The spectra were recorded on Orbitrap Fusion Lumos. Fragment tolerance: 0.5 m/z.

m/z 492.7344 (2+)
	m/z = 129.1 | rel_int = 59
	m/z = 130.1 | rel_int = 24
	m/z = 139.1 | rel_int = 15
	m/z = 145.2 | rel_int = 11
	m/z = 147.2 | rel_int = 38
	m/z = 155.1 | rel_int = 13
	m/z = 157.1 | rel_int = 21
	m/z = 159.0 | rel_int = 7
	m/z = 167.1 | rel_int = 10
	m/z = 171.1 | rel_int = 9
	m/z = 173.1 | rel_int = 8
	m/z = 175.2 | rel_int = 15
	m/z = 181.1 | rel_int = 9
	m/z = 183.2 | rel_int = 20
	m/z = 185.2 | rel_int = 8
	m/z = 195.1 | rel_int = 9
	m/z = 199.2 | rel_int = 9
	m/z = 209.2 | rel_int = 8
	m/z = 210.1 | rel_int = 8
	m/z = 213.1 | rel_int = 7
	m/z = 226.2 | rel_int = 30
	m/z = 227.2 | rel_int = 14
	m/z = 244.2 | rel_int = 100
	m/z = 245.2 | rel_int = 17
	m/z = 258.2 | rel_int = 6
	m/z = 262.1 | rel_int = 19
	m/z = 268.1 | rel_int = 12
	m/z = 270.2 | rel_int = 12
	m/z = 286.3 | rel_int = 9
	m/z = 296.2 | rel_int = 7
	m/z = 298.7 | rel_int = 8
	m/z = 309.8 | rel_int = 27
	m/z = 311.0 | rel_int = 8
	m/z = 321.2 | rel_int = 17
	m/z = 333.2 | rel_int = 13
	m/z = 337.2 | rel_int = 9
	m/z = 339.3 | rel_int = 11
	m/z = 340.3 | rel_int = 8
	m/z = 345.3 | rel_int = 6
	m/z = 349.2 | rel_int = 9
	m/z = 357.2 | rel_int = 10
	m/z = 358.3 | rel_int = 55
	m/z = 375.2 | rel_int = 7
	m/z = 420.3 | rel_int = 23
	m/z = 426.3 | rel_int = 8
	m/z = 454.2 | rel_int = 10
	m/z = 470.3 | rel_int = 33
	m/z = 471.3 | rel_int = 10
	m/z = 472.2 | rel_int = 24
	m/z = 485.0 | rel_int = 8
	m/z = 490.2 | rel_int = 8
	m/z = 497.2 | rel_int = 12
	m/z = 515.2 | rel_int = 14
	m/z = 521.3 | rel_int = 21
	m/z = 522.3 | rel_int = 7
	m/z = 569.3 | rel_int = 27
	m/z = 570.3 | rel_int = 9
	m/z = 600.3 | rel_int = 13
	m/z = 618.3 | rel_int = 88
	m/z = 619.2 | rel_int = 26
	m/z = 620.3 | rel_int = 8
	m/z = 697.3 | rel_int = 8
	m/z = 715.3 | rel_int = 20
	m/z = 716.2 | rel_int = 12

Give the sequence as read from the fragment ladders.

Precursor m/z 492.7344 at 2+ works out to 983.454 Da neutral mass.

Beginning at water plus a proton (19.018), read the y ions from the C-terminus:
y1 147.2: +128.2 = K/Q
y2 262.1: +114.9 = D
y3 333.2: +71.1 = A
y4 420.3: +87.1 = S
y5 521.3: +101.0 = T
y6 618.3: +97.0 = P
y7 715.3: +97.0 = P
Final y -> MH+: 269.2 = a gap (could be L/I + R, in either order)

Stepping through the b ions from the N-terminus, beginning from a proton (1.007):
b? 183.2: +182.2 = unidentified residues
b? 270.2: +87.0 = S

The steps fix [182.2]SPPTSAD(K/Q), where a mass stands for residues that they leave open.

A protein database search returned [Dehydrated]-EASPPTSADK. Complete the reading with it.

The gap of 182.2 is [Dehydrated]-EA, calculated 182.069.
Calculated mass 983.456 Da; observed 983.454 Da.

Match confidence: 0.99
Annotated peaks: y1 (147.2), y2 (262.1), y3 (333.2), y4 (420.3), y5 (521.3), y6 (618.3), y6^2 (309.8), y7 (715.3), y7^2 (358.3), b2 (183.2), b3 (270.2), y1-H2O (129.1), y6-H2O (600.3), y7-H2O (697.3), a2 (155.1), b4-H2O or y7-H2O^2 (349.2), y5 13C (522.3), y6 13C (619.2), y7 13C (716.2)